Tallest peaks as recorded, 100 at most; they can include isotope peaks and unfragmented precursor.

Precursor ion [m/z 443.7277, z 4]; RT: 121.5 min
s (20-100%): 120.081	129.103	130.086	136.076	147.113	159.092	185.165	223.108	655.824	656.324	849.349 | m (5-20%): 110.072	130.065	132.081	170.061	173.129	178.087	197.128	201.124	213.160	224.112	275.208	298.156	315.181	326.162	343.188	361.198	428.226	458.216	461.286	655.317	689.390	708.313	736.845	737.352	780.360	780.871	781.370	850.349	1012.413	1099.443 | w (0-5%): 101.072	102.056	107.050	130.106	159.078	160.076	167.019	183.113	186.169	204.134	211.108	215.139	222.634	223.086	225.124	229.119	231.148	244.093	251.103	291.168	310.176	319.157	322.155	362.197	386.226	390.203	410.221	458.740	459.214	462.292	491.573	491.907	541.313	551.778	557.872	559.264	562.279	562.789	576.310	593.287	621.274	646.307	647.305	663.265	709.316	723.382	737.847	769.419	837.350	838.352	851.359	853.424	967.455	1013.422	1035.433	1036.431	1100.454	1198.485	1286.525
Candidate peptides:
#1 VISYWRN(deam)EFDWKK (prob. 0.99)
Elemental formula: C85H118N20O22
Error: +4.9 ppm
Bonds covered: 10 of 12
Species: Homo sapiens
Observed mass: 1770.882 Da
Order taken from the database: V1-I2, N7-E8
Peak labels: 102.06 -> immonium E, 120.08 -> immonium F, 129.10 -> y1-H2O, 130.09 -> y1-NH3, 130.11 -> y1-H2O iso1, 136.08 -> immonium Y, 147.11 -> y1, 159.09 -> immonium W, 185.17 -> a2, 186.17 -> a2 iso1, 213.16 -> b2, 222.63 -> y3-NH3²⁺, 231.15 -> y3²⁺, 275.21 -> y2, 362.20 -> y5²⁺, 458.22 -> internal-WRN(deam), 461.29 -> y3, 462.29 -> y3 iso1, 491.57 -> y10³⁺, 491.91 -> y10³⁺ iso1, 562.28 -> y8²⁺, 576.31 -> y4, 593.29 -> internal-SYWR, 621.27 -> internal-YWRN(deam), 646.31 -> y9-H2O²⁺, 655.32 -> y9²⁺, 655.82 -> y9²⁺ iso1, 656.32 -> y9²⁺ iso2, 723.38 -> y5, 736.85 -> y10²⁺, 737.35 -> y10²⁺ iso1, 737.85 -> y10²⁺ iso2, 780.36 -> y11²⁺, 967.46 -> y7

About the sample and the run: Sample species: Homo sapiens. Recorded for this sample: method: Q Exactive, LC-MS/MS. Proteolysis: trypsin. Fragmentation was done with HCD.